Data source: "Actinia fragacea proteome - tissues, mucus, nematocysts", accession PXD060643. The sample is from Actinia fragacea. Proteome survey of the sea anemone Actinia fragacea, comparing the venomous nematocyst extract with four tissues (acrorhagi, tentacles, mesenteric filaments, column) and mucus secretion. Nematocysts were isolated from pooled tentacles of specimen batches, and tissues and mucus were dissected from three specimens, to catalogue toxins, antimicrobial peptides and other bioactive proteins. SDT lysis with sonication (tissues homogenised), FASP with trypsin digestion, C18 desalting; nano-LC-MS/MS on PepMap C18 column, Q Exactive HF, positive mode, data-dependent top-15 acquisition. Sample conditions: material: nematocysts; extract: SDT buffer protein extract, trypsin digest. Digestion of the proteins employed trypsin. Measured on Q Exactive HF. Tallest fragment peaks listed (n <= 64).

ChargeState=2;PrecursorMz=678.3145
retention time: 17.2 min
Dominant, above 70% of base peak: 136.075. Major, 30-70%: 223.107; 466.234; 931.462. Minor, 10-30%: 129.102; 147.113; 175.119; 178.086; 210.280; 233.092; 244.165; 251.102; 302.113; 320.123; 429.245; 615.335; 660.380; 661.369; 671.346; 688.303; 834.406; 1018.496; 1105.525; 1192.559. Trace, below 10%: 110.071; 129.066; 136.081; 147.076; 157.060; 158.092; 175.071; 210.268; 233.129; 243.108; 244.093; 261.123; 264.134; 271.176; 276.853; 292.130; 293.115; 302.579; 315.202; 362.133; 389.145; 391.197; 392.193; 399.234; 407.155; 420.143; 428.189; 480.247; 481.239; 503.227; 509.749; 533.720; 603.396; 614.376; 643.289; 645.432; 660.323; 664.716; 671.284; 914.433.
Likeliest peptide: YSSSPYNQNAPK
Assignment confidence: 0.99
Alternatives: -
Elemental formula: C59H86N16O21
Theoretical neutral mass: 1354.6153 Da
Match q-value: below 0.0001
Measured neutral mass: 1354.614 Da
Peak labels: 136.08 [imm. Y], 931.46 [y8+], 466.23 [y8++], 223.11 [a2+], 251.10 [b2+], 244.17 [y2+], 1105.53 [y10+], 320.12 [b3-H2O+], 671.35 [y6+], 1018.50 [y9+], 834.41 [y7+], 688.30 [internal PYNQNA], 233.09 [b2-H2O+], 1192.56 [y11+], 429.25 [y4+], 129.10 [y1-H2O+], 147.11 [y1+], 157.06 [internal SS-H2O], 407.16 [b4-H2O+], 315.20 [y3+], 509.75 [y9++], 914.43 [y8-NH3+], 243.11 [internal NQ], 428.19 [internal NQNA], 147.08 [internal SS-CO], 233.13 [internal PY-CO], 261.12 [internal PY], 175.07 [internal SS], 503.23 [internal PYNQ]